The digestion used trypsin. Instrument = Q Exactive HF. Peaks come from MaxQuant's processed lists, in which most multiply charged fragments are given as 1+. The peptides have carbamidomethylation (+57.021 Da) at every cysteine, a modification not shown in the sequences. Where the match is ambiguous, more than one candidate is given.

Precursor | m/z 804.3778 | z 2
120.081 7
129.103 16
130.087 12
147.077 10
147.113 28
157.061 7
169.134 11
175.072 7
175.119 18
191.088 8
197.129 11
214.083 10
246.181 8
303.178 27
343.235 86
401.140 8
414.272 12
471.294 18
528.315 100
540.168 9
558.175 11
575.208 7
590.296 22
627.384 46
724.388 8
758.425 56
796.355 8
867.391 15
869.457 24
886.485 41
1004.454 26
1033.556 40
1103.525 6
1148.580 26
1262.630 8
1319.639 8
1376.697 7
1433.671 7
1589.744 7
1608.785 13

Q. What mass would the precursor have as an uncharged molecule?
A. A neutral mass of 1606.741 Da follows from (m/z − 1.00728) × 2.

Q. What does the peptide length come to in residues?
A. 17 amino acid residues.

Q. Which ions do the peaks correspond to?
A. imm(F) (120.081), y1-H2O (129.103), y1-NH3 (130.087), a2 (147.077), y1 (147.113), b2-H2O (157.061), PV-CO internal (169.134), b2 (175.072), PV internal (197.129), b3-H2O (214.083), y2 (246.181), y3 (343.235), y4 (414.272), y5 (471.294), y6 (528.315), b7-NH3 (558.175), b7 (575.208), y7 (627.384), y8 (758.425), y9-NH3 (869.457), y9 (886.485), y10 (1033.556), y11 (1148.580), y12 (1262.630), y13 (1319.639)

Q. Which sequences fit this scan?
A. SSGGGNDFQMVGGAPVK
ID confidence: 99%